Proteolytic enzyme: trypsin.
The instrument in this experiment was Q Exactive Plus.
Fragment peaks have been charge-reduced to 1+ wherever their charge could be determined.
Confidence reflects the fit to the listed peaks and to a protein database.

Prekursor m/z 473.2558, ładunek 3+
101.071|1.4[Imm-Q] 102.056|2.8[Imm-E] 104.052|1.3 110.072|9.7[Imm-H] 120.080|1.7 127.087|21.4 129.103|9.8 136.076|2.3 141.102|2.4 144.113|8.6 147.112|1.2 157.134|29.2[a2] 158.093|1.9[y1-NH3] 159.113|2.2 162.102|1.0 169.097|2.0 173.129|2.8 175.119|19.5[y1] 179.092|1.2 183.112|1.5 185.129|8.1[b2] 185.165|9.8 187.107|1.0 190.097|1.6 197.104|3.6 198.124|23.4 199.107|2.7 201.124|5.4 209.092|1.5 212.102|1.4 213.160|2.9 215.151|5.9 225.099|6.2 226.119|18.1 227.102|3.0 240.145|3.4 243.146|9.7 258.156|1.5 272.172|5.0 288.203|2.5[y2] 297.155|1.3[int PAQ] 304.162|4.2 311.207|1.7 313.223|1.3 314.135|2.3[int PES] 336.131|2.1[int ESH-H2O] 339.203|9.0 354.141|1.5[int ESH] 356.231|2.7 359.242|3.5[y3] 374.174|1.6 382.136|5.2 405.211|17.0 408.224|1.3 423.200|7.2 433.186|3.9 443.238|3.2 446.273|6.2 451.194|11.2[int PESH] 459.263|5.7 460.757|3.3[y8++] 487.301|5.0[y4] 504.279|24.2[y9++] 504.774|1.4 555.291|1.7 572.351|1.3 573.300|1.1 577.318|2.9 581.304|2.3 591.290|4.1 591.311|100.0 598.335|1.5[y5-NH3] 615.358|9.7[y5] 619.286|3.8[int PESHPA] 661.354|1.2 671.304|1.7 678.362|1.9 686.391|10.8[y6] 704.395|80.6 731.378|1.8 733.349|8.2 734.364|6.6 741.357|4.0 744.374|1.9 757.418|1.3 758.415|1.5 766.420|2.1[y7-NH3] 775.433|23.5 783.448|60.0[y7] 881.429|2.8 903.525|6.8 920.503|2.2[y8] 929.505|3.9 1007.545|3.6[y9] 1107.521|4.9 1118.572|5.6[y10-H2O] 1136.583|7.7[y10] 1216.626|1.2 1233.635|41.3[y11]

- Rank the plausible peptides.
  ALPESHPAQQALR
Match confidence: 99%

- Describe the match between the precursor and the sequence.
  A theoretical m/z of 473.2564 puts the error at -1.3 ppm.

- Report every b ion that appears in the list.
  b2.

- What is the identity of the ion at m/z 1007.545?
  m/z 1007.545 is y9: the last 9 residues (SHPAQQALR), charge 1+.